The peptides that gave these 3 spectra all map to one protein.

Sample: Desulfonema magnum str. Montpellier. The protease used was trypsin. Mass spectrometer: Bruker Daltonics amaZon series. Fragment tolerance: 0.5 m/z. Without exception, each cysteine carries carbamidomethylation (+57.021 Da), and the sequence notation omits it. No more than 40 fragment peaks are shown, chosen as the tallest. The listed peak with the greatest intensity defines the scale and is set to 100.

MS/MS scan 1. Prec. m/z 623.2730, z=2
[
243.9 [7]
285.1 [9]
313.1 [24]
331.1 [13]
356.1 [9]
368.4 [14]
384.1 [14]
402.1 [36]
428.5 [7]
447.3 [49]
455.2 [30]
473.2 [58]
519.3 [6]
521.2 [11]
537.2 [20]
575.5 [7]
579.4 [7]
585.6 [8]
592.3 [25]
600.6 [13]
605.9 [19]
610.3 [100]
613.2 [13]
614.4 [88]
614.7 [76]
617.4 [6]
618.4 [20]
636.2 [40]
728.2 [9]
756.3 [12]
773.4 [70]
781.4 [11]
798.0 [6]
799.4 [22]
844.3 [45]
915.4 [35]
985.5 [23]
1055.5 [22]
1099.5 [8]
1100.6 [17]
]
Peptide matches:
1) GDSAAAYYWNK (99%)
Fragment matches:
[
243.9 [7] ?
285.1 [9] ?
313.1 [24] b4-H2O
331.1 [13] b4
356.1 [9] ?
368.4 [14] ?
384.1 [14] b5-H2O
402.1 [36] b5
428.5 [7] ?
447.3 [49] y3
455.2 [30] b6-H2O
473.2 [58] b6
519.3 [6] ?
521.2 [11] ?
537.2 [20] y9(2+)
575.5 [7] ?
579.4 [7] ?
585.6 [8] ?
592.3 [25] y4-H2O
600.6 [13] ?
605.9 [19] ?
610.3 [100] y4
613.2 [13] ?
614.4 [88] prec-H2O(2+)
614.7 [76] ?
617.4 [6] ?
618.4 [20] b7-H2O
636.2 [40] b7
728.2 [9] ?
756.3 [12] y5-NH3
773.4 [70] y5
781.4 [11] b8-H2O
798.0 [6] ?
799.4 [22] b8
844.3 [45] y6
915.4 [35] y7
985.5 [23] b9
1055.5 [22] y9-H2O
1099.5 [8] b10
1100.6 [17] ?
]

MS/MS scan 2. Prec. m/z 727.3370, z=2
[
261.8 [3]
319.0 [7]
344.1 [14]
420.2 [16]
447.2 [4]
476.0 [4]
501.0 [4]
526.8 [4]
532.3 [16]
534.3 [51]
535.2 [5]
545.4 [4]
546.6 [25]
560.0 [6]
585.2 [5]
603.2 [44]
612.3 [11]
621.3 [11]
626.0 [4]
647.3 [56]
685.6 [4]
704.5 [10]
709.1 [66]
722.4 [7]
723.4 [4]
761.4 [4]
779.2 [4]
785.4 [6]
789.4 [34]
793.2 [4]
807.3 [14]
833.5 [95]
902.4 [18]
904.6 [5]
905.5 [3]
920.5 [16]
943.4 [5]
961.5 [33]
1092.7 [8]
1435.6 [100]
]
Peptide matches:
1) ETMMGAWLNTGDK (99%)
Fragment matches:
[
261.8 [3] ?
319.0 [7] y3
344.1 [14] b3-H2O
420.2 [16] y4
447.2 [4] ?
476.0 [4] ?
501.0 [4] ?
526.8 [4] ?
532.3 [16] b5-H2O
534.3 [51] y5
535.2 [5] y5 M+1
545.4 [4] ?
546.6 [25] y10(2+)
560.0 [6] ?
585.2 [5] ?
603.2 [44] b6-H2O
612.3 [11] y11(2+)
621.3 [11] b6
626.0 [4] ?
647.3 [56] y6
685.6 [4] ?
704.5 [10] ?
709.1 [66] ?
722.4 [7] ?
723.4 [4] ?
761.4 [4] ?
779.2 [4] a7
785.4 [6] ?
789.4 [34] b7-H2O
793.2 [4] ?
807.3 [14] b7
833.5 [95] y7
902.4 [18] b8-H2O
904.6 [5] y8
905.5 [3] y8 M+1
920.5 [16] b8
943.4 [5] y9-H2O
961.5 [33] y9
1092.7 [8] y10
1435.6 [100] ?
]

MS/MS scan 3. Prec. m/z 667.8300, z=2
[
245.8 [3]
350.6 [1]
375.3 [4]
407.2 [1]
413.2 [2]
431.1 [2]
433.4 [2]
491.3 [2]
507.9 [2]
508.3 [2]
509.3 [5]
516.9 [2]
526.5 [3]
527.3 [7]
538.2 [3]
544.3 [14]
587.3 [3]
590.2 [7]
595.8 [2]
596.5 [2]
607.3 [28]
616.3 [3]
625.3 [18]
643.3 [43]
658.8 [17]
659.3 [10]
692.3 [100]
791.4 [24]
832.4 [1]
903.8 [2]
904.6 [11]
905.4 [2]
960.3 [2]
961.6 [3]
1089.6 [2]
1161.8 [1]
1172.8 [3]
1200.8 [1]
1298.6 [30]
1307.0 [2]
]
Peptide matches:
1) GSTGQIVPGYEAR (99%)
Fragment matches:
[
245.8 [3] ?
350.6 [1] ?
375.3 [4] y3
407.2 [1] ?
413.2 [2] b5-H2O
431.1 [2] b5
433.4 [2] ?
491.3 [2] ?
507.9 [2] y9-H2O(2+)
508.3 [2] ?
509.3 [5] ?
516.9 [2] ?
526.5 [3] ?
527.3 [7] b6-NH3
538.2 [3] y4
544.3 [14] b6
587.3 [3] ?
590.2 [7] ?
595.8 [2] y11(2+)
596.5 [2] ?
607.3 [28] ?
616.3 [3] ?
625.3 [18] b7-H2O
643.3 [43] b7
658.8 [17] prec-H2O(2+)
659.3 [10] ?
692.3 [100] y6
791.4 [24] y7
832.4 [1] ?
903.8 [2] ?
904.6 [11] y8
905.4 [2] ?
960.3 [2] b10
961.6 [3] ?
1089.6 [2] ?
1161.8 [1] ?
1172.8 [3] y11-H2O
1200.8 [1] ?
1298.6 [30] ?
1307.0 [2] ?
]

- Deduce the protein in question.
  Benzoate-CoA ligase (bclA, A0A975BKL5).

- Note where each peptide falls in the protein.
  GSTGQIVPGYEAR (335-347), GDSAAAYYWNK (368-378), ETMMGAWLNTGDK (384-396).

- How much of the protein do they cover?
  That is 37 of 515 residues, so 7%.